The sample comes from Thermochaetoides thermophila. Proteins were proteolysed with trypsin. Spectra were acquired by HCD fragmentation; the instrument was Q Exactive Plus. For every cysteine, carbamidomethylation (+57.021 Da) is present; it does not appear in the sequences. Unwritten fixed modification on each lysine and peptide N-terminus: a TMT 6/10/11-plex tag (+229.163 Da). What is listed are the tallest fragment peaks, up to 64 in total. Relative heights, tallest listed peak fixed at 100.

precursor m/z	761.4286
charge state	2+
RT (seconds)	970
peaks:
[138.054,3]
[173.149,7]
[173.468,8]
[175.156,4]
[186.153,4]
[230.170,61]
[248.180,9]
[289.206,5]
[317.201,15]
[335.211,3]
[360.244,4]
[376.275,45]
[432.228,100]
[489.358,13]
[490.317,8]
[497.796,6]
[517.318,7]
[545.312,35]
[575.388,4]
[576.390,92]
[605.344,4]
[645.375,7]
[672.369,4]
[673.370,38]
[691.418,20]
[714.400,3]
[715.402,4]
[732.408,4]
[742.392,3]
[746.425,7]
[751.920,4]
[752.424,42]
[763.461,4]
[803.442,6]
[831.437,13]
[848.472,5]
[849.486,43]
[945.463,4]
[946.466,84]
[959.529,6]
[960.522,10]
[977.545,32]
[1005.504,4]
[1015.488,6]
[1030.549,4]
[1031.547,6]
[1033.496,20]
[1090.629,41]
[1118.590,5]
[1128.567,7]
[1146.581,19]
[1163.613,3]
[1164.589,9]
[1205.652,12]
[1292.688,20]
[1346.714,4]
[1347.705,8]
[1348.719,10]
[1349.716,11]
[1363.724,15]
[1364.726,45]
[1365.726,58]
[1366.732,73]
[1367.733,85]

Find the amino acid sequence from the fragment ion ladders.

Neutral precursor mass: 1520.843 Da, from m/z 761.4286 at charge 2+.

y series, C-terminal end first, starting from the mass of water plus a proton (19.018):
y1 376.275: +357.257 = K(+229.16)
y2 489.358: +113.083 = L/I
y3 576.390: +87.032 = S
y4 691.418: +115.028 = D
y6 849.486: +158.068 = a gap (could be A + S, or G + T, in either order)
y7 977.545: +128.059 = Q
y8 1090.629: +113.084 = L/I
y9 1205.652: +115.023 = D
From the last y ion to the whole peptide (MH+): 316.20 = S with the terminal +229.16

Starting from a proton (1.007), the b series reads from the N-terminus:
b1 317.201: +316.194 = S with the terminal +229.16
b2 432.228: +115.027 = D
b3 545.312: +113.084 = L/I
b4 673.370: +128.058 = Q
b6 831.437: +158.067 = a gap (could be A + S, or G + T, in either order)
b7 946.466: +115.029 = D
b8 1033.496: +87.030 = S
b9 1146.581: +113.085 = L/I
How far from the last b ion to MH+ minus water? 357.26 = K(+229.16)

Reading, N- to C-terminus: SDLQ{158.067}DSLK (unresolved stretches are given as masses). L stands for leucine or isoleucine, which have the same mass.

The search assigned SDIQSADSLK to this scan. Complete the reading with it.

SA weighs 158.069, for the gap of 158.067.
Its calculated mass is 1520.845 Da, and the precursor gives 1520.843.

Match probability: 0.99
Identified fragments:
- 376.275: y1 +K
- 489.358: y2 +L
- 576.390: y3 +S
- 691.418: y4 +D
- 849.486: y6 +SA
- 977.545: y7 +Q
- 1090.629: y8 +I
- 1205.652: y9 +D
- 317.201: b1 +S
- 432.228: b2 +D
- 545.312: b3 +I
- 673.370: b4 +Q
- 831.437: b6 +SA
- 946.466: b7 +D
- 1033.496: b8 +S
- 1146.581: b9 +L
- 959.529: y7-H2O
- 960.522: y7-NH3
- 742.392: b5-H2O
- 1015.488: b8-H2O
- 1128.567: b9-H2O
- 289.206: a1
- 517.318: a3
- 645.375: a4
- 803.442: a6
- 1005.504: a8
- 1118.590: a9
- 752.424: precursor-H2O++
- 230.170: whole tag